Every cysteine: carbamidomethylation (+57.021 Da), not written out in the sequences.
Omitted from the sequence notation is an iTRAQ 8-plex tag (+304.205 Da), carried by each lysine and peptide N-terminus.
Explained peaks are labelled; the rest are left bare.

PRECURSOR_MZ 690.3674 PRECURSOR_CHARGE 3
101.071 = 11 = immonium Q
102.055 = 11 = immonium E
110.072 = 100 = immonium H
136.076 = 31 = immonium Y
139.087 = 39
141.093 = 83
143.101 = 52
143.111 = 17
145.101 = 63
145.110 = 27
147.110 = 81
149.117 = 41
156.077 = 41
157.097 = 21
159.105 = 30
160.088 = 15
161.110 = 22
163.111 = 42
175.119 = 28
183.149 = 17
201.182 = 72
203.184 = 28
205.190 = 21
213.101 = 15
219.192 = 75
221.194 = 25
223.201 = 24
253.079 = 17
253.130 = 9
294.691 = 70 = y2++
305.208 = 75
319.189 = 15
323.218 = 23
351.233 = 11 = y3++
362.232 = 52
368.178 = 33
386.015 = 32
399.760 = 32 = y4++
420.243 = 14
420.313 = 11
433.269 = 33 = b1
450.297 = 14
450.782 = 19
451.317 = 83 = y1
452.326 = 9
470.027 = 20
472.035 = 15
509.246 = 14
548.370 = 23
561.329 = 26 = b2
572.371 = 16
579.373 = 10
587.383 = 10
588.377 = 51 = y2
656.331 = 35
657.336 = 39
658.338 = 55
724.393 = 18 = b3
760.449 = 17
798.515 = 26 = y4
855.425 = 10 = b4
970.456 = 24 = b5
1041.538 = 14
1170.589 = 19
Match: QQYMDAETPLHK [99%]
Elemental formula: C77[13C]14H145N23[15N]2O27S; Calculated mass: 2068.0873 Da; Error: -3.3 ppm; Matched intensity: 27%; Precursor neutral mass: 2068.080 Da

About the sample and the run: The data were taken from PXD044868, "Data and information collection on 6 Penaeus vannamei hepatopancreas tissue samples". Sampled organism(s): Penaeus vannamei. Protease for the digest: trypsin. Measured on Q Exactive HF.